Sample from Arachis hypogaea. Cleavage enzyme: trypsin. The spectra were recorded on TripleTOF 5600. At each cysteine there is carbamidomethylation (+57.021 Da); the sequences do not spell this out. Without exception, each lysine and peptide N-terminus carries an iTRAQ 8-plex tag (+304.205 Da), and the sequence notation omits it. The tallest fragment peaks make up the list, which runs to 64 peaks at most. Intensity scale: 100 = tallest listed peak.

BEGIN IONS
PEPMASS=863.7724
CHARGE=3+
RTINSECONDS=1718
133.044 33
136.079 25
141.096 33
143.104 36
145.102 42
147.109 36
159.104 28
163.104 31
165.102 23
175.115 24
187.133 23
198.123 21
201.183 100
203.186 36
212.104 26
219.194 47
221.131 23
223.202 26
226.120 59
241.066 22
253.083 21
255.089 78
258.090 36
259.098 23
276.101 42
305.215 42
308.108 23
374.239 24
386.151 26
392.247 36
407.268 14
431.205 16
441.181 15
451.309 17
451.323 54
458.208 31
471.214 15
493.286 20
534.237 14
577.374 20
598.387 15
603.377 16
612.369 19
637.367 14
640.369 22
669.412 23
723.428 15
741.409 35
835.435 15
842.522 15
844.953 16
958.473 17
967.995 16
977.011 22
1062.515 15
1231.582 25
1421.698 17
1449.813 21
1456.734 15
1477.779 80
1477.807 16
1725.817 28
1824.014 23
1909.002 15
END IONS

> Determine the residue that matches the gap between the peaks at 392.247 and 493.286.
gap=101.039; residue=threonine (T); residue mass=101.048

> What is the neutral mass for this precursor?
Taking the proton mass 1.00728 off the m/z and then multiplying by 3 gives 2588.295 Da.

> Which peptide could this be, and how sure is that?
STFTCSGKPNYTITFCP
Assignment confidence: 99%

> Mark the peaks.
Imm-C(cam) at 133.04; y2-H2O at 258.09; y2 at 276.10; cleaved tag at 305.22; b1 at 392.25; b2 at 493.29; a3 at 612.37; b3 at 640.37; b4 at 741.41; b10 2+ at 844.95; b12-H2O 2+ at 968.00; b12 2+ at 977.01; b8 at 1477.78

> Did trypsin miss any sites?
No site was missed.